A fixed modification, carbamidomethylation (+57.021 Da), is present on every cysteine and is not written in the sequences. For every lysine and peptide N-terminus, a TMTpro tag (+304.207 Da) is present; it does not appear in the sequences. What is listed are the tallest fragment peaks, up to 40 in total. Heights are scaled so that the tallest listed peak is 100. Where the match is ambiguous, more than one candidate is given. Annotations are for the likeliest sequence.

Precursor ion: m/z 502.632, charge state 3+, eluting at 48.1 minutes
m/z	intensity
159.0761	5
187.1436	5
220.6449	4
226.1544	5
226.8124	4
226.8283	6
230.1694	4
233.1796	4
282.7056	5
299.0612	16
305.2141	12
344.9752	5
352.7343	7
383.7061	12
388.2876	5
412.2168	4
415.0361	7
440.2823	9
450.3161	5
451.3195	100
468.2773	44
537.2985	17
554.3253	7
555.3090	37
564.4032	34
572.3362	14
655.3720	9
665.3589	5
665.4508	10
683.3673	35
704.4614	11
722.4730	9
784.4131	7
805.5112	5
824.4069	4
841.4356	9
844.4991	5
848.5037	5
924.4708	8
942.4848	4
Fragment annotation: int TG = 159.0761, y2^2 = 282.7056, tag ion = 305.2141, y4-18^2 = 352.7343, a1 = 440.2823, y1 = 451.3195, b1 = 468.2773, b2-18 = 537.2985, b2 = 555.3090, y2 = 564.4032, a3 = 655.3720, b3-18 = 665.3589, y3 = 665.4508, b3 = 683.3673, y4-18 = 704.4614, y4 = 722.4730, b4 = 784.4131, y5-18 = 805.5112, b5-17 = 824.4069, b5 = 841.4356, b6-18 = 924.4708, b6 = 942.4848
Proposed peptide: YSQTGTLK
Confidence: 99%
Other candidates: n/a
PTMs: only the fixed ones | Molecular formula: C55[13C]14H114N12[15N]4O20 | Monoisotopic mass: 1504.8746 Da | Share of listed intensity explained: 77% | Cleavages seen: 7 of 7 | Observed mass: 1504.874 Da

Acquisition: Cleavage enzyme: trypsin. Data were collected on Orbitrap Fusion Lumos.